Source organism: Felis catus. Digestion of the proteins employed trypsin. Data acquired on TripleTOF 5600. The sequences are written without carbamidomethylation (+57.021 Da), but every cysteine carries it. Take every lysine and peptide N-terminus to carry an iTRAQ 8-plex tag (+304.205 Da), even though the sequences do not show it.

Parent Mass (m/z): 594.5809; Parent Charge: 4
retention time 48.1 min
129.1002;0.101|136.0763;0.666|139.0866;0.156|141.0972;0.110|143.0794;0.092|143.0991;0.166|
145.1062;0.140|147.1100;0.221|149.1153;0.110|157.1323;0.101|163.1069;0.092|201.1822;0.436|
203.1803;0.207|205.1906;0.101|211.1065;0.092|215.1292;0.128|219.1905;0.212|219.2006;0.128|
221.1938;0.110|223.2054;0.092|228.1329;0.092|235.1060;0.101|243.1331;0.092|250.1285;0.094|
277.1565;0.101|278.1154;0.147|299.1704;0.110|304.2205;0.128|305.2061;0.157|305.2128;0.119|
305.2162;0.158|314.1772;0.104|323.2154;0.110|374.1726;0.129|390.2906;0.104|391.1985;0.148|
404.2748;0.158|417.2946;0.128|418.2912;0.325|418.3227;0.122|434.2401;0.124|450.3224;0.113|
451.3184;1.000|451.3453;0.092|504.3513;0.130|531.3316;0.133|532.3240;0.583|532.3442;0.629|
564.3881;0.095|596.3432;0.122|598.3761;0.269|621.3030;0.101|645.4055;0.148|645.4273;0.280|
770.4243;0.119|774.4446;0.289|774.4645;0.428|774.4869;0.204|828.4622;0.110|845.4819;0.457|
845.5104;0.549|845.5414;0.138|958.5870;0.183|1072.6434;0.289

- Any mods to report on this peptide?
  No modification to report.

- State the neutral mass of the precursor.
  The m/z less the proton mass (1.00728), all multiplied by 4, is 2374.294 Da.

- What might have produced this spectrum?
  LNLEAINYLAADGDFK
ID confidence: very high, 99%

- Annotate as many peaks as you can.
  451.3184 [y1], 598.3761 [y2], 770.4243 [y4], 418.2912 [b1], 532.3442 [b2], 645.4273 [b3], 774.4645 [b4], 845.5104 [b5], 958.5870 [b6], 1072.6434 [b7], 828.4622 [b5-NH3], 504.3513 [a2], 299.1704 [int AIN], 391.1985 [int INY], 136.0763 [imm Y], 305.2128 [cleaved tag]

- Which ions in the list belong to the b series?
  b1, b2, b3, b4, b5, b6 and b7.